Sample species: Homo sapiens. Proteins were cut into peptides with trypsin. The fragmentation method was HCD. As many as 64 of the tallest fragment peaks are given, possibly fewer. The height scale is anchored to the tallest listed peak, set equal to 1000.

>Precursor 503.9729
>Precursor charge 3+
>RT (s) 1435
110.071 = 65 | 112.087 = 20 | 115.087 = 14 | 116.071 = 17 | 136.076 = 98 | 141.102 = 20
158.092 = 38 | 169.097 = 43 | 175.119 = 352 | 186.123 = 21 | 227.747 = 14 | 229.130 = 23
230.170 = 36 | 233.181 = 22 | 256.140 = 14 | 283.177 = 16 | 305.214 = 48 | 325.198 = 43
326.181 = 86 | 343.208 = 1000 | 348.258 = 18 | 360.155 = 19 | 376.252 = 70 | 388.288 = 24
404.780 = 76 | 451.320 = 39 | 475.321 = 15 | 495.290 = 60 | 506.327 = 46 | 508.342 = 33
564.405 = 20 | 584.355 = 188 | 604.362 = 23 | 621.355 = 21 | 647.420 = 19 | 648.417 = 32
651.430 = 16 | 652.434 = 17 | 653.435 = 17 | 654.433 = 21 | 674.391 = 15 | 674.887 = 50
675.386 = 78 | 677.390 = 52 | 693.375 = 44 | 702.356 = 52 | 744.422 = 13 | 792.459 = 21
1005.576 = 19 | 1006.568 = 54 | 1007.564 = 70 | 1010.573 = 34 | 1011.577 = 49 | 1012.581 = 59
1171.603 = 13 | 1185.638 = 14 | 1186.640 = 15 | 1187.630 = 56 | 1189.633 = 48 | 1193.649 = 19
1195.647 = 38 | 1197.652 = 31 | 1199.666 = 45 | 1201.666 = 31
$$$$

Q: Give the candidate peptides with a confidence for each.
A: [TMTpro]-AK[TMTpro]PFDPAR, highly likely, 85% or other, less likely, 15%

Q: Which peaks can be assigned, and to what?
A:
112.09	immonium R-NH3
141.10	int PA-CO
158.09	y1-NH3+
169.10	int PA
175.12	y1+
229.13	y2-NH3+
305.21	whole tag
325.20	y3-H2O+
326.18	y3-NH3+
343.21	y3+
348.26	a1+
360.16	int PFD
376.25	b1+
404.78	b2++
584.36	b5++
702.36	y6+
792.46	int K[TMTpro]PFD

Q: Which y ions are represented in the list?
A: y1, y3 and y6.

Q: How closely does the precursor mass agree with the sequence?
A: Using the theoretical m/z of 503.9726, one obtains an error of +0.5 ppm.

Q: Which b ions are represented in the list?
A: b1, b2 and b5.